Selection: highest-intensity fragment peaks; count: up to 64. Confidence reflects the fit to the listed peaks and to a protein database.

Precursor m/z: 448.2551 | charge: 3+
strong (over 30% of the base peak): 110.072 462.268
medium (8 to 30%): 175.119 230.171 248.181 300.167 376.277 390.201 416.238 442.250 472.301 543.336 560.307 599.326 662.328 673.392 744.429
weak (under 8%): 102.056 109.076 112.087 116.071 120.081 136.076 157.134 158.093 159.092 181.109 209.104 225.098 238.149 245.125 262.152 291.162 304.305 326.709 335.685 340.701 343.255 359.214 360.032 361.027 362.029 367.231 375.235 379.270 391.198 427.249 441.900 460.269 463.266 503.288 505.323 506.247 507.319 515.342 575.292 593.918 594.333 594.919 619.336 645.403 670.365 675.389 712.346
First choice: [TMT6plex]-C[Carbamidomethyl]LGLAHSLSR [very strong, 99%]
Modifications: a TMT 6/10/11-plex tag on the N-terminus and carbamidomethylation on C1 | Calculated mass: 1341.7390 Da | Error: +3.3 ppm | Share of listed intensity explained: 63% | Bonds covered: 9 of 9 | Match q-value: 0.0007 | Protein: Nucleolar protein 58 (Nop58, Q9QZ86) | Location: 139-148 | Taxon: Rattus norvegicus | Measured neutral mass: 1341.743 Da | Peptide ends: one end was not made by the enzyme
Assigned peaks: H immonium (110.07) | R-NH3 immonium (112.09) | y1-NH3 (158.09) | y1 (175.12) | int(AH-CO) (181.11) | int(AH) (209.10) | int(HS) (225.10) | intact tag (230.17) | y2-NH3 (245.13) | y2 (262.15) | y5-H2O++ (291.16) | y5++ (300.17) | y6++ (335.69) | y3 (375.24) | b1 (390.20) | prec-H2O+++ (442.25) | y4 (462.27) | b2 (503.29) | b3 (560.31) | y5 (599.33) | y6 (670.37) | b4 (673.39) | b5 (744.43)

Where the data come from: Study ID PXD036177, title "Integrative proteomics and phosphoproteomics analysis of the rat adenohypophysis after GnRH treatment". Material from Rattus norvegicus was analysed. Sample details: material: adenohypophysis; multiplexed conditions: negative control and GnRH (gonadorelin) treated. The proteins underwent trypsin digestion. Acquired on Q Exactive HF with HCD.